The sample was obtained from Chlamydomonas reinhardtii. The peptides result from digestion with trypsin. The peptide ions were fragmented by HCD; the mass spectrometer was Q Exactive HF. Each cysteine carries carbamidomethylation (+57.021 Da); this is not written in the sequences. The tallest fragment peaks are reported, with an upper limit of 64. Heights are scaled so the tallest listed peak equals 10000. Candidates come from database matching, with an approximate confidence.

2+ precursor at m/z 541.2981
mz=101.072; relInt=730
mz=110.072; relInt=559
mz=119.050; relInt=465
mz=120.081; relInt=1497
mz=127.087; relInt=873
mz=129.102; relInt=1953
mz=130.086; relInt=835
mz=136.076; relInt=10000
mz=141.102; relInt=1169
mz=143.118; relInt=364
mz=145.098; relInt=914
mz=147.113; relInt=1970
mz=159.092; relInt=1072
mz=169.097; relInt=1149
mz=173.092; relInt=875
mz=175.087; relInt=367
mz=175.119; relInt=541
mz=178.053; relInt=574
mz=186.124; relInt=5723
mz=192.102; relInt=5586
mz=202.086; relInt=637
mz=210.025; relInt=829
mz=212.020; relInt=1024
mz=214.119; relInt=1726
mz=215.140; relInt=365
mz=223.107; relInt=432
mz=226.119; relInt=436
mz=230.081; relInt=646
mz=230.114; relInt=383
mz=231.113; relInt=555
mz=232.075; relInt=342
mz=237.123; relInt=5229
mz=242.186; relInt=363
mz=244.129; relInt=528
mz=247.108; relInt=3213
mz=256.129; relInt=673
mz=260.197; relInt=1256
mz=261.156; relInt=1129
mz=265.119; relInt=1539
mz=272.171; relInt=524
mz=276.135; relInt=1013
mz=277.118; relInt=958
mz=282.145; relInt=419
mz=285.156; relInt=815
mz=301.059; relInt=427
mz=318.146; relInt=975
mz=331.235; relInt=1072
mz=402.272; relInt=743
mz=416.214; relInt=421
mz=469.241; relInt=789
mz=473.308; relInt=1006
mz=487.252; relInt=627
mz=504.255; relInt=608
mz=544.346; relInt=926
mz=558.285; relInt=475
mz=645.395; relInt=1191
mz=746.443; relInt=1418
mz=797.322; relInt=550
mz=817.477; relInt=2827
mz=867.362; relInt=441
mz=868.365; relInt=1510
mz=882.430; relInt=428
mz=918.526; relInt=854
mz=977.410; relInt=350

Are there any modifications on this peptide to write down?
None to report.

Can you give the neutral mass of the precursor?
Taking the proton mass 1.00728 off the m/z and then multiplying by 2 gives 1080.582 Da.

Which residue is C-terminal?
Lysine [K].

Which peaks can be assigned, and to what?
ion	m/z
y1+ +K	147.11
y2+ +L	260.20
y3+ +A	331.24
y4+ +A	402.27
y5+ +A	473.31
y6+ +A	544.35
y7+ +T	645.40
y8+ +T	746.44
y9+ +A	817.48
y10+ +T	918.53
b2+ +YT	265.12
y1-H2O+	129.10
y1-NH3+	130.09
y2-H2O+	242.19
b2-H2O+	247.11
b3-H2O+	318.15
a2+	237.12
internal TA-CO	145.10
internal TA	173.09
internal AAA	214.12
internal TAA-H2O	226.12
internal TAA	244.13
internal AAAA	285.16
Imm-Y	136.08

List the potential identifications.
YTATTAAAALK
Match confidence: 0.99

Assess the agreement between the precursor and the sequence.
We calculate m/z 541.2980, so the error is +0.1 ppm.

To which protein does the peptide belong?
Uncharacterized protein (CHLRE_15g636600v5, A0A2K3CWI5), residues 2323 to 2333.